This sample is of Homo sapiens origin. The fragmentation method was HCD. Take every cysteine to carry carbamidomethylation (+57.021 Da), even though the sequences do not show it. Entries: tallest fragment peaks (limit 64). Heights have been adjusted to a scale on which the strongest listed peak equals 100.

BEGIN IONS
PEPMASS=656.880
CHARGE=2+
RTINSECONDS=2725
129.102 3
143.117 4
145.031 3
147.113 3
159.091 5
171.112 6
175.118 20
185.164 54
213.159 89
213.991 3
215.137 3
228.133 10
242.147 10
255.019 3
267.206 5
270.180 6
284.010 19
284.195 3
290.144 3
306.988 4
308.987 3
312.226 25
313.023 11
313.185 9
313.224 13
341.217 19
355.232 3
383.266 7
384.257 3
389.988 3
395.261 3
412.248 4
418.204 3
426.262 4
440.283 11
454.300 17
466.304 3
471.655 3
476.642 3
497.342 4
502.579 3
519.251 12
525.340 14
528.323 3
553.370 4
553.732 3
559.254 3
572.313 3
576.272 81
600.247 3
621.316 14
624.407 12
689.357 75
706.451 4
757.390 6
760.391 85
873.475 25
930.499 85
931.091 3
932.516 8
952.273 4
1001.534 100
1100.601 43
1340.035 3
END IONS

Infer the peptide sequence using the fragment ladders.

Precursor record: m/z 656.880 | charge 2+ | neutral mass 1311.745 Da.

y series, read from the C-terminus, starting from water plus a proton (19.018):
y1 175.118: +156.100 = R
y2 290.144: +115.026 = D
y3 418.204: +128.060 = Q
y4 519.251: +101.047 = T
y5 576.272: +57.021 = G
y6 689.357: +113.085 = L/I
y7 760.391: +71.034 = A
y8 873.475: +113.084 = L/I
y9 930.499: +57.024 = G
y10 1001.534: +71.035 = A
y11 1100.601: +99.067 = V
End of the y ladder to MH+: 212.15 = tentatively L/I + V, order unknown

With a proton (1.007) as the starting point, the b ladder from the N-terminus reads:
b2 213.159: +212.152 = tentatively L/I + V, order unknown
b3 312.226: +99.067 = V
b4 383.266: +71.040 = A
b5 440.283: +57.017 = G
b6 553.370: +113.087 = L/I
b7 624.407: +71.037 = A

Together the steps give <gap 212.152>VAGLALGTQDR, with each open stretch written as its mass. Read L as L or I.

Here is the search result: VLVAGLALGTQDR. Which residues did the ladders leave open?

- VL: calculated 212.152, observed 212.152
Its calculated mass is 1311.751 Da, and the precursor gives 1311.745.

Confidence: very strong, 99%
What each peak is:
internal VA-CO	143.117
internal VA	171.112
y(1)	175.118
a(2)	185.164
b(2)	213.159
internal VAG	228.133
internal AGL	242.147
internal LVA	284.195
y(2)	290.144
b(3)	312.226
internal AGLA	313.185
internal LVAG	341.217
internal GLAL	355.232
b(4)	383.266
y(3)	418.204
b(5)	440.283
y(4)	519.251
b(6)	553.370
y(5)	576.272
b(7)	624.407
y(6)	689.357
y(7)	760.391
y(8)	873.475
y(9)	930.499
y(10)	1001.534
y(11)	1100.601